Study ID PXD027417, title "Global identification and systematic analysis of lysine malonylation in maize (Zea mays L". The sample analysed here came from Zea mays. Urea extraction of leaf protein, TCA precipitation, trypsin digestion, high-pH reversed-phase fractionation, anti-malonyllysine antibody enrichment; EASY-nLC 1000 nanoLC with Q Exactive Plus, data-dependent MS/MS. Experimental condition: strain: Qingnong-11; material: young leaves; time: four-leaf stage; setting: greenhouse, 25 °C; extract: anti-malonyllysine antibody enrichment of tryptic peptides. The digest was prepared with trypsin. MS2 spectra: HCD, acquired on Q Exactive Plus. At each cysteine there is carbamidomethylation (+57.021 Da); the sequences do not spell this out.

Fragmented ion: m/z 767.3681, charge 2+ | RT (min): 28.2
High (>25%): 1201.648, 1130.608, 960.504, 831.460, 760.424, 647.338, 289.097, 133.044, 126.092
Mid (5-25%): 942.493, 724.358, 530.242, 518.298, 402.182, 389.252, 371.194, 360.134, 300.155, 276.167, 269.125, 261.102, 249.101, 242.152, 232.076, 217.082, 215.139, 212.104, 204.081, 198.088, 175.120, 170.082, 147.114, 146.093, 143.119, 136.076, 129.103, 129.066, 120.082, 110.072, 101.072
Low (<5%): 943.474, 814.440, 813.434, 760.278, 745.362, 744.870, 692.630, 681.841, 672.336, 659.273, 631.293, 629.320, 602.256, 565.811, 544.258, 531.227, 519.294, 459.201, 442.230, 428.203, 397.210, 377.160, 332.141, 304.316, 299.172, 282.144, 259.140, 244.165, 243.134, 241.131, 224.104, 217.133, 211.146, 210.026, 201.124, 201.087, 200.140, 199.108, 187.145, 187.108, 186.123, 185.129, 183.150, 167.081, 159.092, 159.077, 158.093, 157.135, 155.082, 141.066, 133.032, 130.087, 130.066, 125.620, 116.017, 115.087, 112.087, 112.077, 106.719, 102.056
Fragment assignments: 175.120 (y1 +R); 276.167 (y2 +T); 389.252 (y3 +L); 518.298 (y4 +E); 647.338 (y5 +E); 760.424 (y6 +L); 831.460 (y7 +A); 960.504 (y8 +E); 129.066 (b2 +GA); 289.097 (b3 +C); 360.134 (b4 +A); 158.093 (y1-NH3); 259.140 (y2-NH3); 814.440 (y7-NH3); 942.493 (y8-H2O); 943.474 (y8-NH3); 101.072 (a2); 261.102 (a3); 332.141 (a4); 157.135 (internal-AL-CO); 185.129 (internal-AL); 187.145 (internal-LT-CO); 201.087 (internal-EA); 204.081 (internal-AC-CO); 215.139 (internal-LT); 232.076 (internal-AC); 243.134 (internal-LE); 102.056 (immonium E); 112.087 (immonium R-NH3); 133.044 (immonium C(cam)); 519.294 (y4 isotope)
Candidates:
  GACAK[Malonyl]EALEELTR 99%
Molecular formula: C62H104N18O25S
Calculated monoisotopic mass: 1532.7141 Da